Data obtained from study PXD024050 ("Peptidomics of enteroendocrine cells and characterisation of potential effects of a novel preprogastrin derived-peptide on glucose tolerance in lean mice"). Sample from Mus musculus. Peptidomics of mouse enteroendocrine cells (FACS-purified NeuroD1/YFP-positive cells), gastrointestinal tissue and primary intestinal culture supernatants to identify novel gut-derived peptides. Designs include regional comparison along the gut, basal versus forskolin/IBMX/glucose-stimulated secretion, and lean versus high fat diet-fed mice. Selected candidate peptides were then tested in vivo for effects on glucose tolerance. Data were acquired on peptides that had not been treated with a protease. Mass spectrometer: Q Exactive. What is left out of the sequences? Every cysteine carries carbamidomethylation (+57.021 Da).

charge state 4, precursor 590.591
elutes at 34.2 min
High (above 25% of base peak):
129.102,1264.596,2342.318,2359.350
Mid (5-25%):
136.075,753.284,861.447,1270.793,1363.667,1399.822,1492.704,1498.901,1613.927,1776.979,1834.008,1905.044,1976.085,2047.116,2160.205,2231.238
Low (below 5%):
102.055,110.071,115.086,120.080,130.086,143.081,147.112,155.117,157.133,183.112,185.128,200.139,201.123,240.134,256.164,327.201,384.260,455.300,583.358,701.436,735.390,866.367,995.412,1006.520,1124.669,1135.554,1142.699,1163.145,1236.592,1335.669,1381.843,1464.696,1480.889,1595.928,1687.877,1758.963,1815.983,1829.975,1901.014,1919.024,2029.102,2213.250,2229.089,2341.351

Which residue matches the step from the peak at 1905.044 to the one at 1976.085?
Measured gap 71.041 versus residue mass 71.037: a match to alanine (A).

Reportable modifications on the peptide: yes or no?
No modification to report.

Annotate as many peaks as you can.
  147.112 y1+ +K
  1142.699 y10+
  1270.793 y11+ +K
  1399.822 y12+ +E
  1498.901 y13+ +V
  1613.927 y14+ +D
  1776.979 y15+ +Y
  1834.008 y16+ +G
  1905.044 y17+ +A
  1976.085 y18+ +A
  2047.116 y19+ +A
  2160.205 y20+ +L
  2231.238 y21+ +A
  200.139 b2+ +KA
  384.260 b4+ +LA
  455.300 b5+ +A
  583.358 b7+ +AG
  861.447 b9+ +YD
  2213.250 b21+
  129.102 y1-H2O+
  130.086 y1-NH3+
  1124.669 y10-H2O+
  1480.889 y13-H2O+
  1595.928 y14-H2O+
  1758.963 y15-H2O+
  1815.983 y16-H2O+
  2029.102 y19-H2O+
  183.112 b2-NH3+
  2359.350 parent+
  115.086 AA-CO internal
  143.081 AA internal
  157.133 AL-CO internal
  185.128 AL internal
  256.164 ALA internal
  327.201 ALAA internal
  102.055 Imm-E
  136.075 Imm-Y

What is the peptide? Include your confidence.
KALAAAGYDVEKNNSRIKLGLK [99%]